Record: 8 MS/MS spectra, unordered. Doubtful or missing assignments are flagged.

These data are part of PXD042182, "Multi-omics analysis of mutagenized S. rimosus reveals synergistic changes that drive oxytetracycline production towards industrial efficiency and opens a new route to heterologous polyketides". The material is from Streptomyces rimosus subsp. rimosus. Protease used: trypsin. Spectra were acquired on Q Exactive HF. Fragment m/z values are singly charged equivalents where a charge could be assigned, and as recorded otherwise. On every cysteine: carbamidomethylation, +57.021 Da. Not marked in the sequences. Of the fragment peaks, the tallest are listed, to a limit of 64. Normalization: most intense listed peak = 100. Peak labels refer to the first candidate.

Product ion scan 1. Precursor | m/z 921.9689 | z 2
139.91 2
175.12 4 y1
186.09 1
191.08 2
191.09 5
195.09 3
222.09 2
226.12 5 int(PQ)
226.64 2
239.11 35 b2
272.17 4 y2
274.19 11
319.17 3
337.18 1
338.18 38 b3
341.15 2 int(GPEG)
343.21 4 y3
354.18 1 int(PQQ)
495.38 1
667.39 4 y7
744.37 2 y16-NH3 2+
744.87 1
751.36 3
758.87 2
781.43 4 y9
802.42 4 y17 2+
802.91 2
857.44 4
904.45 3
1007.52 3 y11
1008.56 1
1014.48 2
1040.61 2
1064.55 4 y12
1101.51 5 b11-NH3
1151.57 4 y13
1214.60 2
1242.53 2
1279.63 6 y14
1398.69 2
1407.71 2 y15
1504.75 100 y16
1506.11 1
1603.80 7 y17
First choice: THVPQQSGPEGGPGAVAPR as its M+1 isotope
Estimated confidence: 0.99
Backbone bonds with an ion: 12 of 18
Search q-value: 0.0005

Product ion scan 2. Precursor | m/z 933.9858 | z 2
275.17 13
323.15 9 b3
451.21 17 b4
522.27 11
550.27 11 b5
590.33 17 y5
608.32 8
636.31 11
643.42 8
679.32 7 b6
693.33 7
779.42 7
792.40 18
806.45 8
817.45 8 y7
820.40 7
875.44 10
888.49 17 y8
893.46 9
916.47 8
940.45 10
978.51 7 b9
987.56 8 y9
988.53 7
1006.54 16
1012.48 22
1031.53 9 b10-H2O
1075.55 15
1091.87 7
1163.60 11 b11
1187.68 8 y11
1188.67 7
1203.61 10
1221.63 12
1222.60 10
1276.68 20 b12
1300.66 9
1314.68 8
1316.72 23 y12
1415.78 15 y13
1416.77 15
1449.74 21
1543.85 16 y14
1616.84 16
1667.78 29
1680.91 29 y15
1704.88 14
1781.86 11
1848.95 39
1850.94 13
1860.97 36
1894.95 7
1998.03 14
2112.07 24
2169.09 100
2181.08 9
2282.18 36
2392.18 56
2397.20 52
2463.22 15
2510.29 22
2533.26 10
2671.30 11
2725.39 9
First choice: NAHQVESLVANIISTNR as its M+1 isotope
Estimated confidence: 0.90
Backbone bonds with an ion: 10 of 16
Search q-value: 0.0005

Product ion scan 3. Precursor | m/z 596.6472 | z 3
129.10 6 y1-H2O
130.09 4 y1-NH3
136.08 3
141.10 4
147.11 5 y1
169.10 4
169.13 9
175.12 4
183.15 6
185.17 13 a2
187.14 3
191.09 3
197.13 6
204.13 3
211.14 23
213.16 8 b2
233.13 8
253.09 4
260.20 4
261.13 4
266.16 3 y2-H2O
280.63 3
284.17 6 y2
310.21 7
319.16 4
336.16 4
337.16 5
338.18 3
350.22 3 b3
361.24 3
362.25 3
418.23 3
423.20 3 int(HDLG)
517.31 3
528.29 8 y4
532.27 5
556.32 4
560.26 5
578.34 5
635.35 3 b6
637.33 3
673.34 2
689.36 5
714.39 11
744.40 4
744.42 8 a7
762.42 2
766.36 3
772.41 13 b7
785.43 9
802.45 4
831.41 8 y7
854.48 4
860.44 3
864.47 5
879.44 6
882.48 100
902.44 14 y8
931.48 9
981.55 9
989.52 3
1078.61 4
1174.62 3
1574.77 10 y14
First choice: VLHDLGHIASSEPFHK as its M+1 isotope
Estimated confidence: 0.99
Backbone bonds with an ion: 9 of 15
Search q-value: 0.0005

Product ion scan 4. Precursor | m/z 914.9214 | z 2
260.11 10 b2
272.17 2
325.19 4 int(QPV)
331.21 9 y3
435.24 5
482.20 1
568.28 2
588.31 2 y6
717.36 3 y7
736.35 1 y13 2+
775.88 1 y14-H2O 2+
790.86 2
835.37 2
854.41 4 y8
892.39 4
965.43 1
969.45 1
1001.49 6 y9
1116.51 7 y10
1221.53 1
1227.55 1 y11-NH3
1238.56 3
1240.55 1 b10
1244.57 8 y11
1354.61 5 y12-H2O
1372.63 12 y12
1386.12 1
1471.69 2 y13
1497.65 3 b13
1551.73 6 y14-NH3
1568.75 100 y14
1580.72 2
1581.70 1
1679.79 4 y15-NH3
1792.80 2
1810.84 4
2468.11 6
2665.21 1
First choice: MQPVQQDFHEAADGVR as its M+1 isotope
Estimated confidence: 0.90
Backbone bonds with an ion: 10 of 15
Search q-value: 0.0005

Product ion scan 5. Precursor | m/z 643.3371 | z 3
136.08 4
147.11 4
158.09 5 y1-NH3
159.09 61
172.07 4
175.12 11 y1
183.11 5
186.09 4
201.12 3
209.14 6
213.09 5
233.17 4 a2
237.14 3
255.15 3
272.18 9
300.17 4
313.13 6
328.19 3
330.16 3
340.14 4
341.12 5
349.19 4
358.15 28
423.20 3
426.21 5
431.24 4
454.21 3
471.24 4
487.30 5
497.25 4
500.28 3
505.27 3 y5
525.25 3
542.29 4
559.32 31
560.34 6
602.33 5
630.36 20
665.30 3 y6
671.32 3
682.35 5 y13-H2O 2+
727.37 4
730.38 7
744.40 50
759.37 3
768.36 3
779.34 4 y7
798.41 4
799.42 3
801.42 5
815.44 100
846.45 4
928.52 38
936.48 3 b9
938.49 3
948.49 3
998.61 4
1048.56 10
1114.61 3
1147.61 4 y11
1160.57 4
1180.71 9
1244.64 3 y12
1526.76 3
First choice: FLDAVHPGVVINCAGTTR as its M+1 isotope
Estimated confidence: 0.55

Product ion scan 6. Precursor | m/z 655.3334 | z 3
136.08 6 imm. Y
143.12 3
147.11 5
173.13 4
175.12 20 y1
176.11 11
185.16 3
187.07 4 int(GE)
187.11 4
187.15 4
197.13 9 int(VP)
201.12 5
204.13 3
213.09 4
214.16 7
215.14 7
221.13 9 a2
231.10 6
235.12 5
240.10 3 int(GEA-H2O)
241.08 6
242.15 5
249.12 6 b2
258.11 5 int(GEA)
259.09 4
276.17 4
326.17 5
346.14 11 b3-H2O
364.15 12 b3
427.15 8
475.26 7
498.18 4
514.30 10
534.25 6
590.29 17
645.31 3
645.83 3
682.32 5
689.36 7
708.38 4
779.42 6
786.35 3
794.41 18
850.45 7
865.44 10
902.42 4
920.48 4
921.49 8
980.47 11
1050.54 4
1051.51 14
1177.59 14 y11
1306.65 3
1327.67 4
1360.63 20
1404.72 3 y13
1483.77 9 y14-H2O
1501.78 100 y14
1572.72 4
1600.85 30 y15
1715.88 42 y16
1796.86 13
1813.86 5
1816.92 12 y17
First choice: FTDVPARPVGEAGTYLDR
Estimated confidence: 0.80

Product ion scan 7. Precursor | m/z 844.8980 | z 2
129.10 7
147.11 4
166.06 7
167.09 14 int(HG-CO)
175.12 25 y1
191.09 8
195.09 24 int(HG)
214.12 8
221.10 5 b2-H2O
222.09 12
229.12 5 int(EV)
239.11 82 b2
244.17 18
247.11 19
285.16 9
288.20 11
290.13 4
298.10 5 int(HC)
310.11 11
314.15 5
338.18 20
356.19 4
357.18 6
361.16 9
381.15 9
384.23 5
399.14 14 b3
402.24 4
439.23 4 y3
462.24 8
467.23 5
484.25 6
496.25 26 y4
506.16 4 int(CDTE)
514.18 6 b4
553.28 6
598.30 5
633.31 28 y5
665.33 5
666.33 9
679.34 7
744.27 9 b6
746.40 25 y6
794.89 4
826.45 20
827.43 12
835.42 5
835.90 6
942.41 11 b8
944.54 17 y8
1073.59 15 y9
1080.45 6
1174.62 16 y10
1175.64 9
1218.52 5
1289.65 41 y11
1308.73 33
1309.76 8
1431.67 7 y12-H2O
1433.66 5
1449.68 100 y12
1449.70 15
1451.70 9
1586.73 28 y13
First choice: THCDTEVVLHGYTR as its M+1 isotope
Estimated confidence: 0.99
Backbone bonds with an ion: 11 of 13
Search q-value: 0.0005

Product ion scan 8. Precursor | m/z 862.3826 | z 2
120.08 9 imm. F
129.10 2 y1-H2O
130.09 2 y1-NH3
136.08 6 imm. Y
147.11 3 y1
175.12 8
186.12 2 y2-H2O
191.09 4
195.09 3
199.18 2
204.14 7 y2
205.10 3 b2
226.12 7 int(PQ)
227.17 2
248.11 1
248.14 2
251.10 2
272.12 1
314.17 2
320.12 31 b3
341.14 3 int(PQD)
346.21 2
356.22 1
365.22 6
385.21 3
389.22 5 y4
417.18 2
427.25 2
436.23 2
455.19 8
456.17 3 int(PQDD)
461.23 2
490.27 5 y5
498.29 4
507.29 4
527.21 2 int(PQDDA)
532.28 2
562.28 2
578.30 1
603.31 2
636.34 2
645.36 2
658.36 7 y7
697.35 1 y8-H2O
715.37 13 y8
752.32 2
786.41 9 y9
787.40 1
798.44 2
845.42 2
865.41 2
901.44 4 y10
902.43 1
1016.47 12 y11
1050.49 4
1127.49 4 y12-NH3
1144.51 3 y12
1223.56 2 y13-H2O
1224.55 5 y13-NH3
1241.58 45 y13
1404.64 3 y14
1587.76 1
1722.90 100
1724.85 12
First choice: FGDYPQDDAGPATGQGK
Estimated confidence: 0.99
Backbone bonds with an ion: 13 of 16
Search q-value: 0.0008